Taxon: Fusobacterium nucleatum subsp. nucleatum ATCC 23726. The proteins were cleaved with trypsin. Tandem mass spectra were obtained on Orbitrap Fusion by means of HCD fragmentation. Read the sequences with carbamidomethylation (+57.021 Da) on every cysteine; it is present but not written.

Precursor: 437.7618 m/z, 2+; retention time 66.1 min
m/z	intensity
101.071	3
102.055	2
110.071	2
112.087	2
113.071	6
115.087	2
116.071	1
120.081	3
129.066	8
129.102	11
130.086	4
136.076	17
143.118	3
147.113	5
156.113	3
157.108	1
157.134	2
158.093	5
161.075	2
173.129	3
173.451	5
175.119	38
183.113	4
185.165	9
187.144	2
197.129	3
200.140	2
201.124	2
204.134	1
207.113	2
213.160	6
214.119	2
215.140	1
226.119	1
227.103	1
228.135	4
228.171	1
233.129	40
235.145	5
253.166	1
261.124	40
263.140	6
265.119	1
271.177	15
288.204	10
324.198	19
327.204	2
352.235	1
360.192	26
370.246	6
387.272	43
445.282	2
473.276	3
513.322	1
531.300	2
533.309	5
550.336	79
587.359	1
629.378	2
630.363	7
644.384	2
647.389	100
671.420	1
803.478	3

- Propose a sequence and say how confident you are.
  * AGVPYVIR 99%

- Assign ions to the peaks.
  y1 (175.119) | y2 (288.204) | y3 (387.272) | y4 (550.336) | y5 (647.389) | y5^2 (324.198) | y7 (803.478) | b2 (129.066) | b3 (228.135) | y1-H2O (157.108) | y1-NH3 (158.093) | y2-NH3 (271.177) | y3-NH3 (370.246) | y4-NH3 (533.309) | y5-NH3 (630.363) | a2 (101.071) | a3 (200.140) | int(VI-CO) (185.165) | int(VP) (197.129) | int(VI) (213.160) | int(PY-CO) (233.129) | int(YV-CO) (235.145) | int(PY) (261.124) | int(YV) (263.140) | int(VPY) (360.192) | int(PYVI) (473.276) | imm(R-NH3) (112.087) | imm(Y) (136.076)

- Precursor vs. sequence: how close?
  That is an error of +2.1 ppm, since the calculated m/z is 437.7609.

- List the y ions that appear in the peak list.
  y1, y2, y3, y4, y5 and y7.

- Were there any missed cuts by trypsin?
  It has none.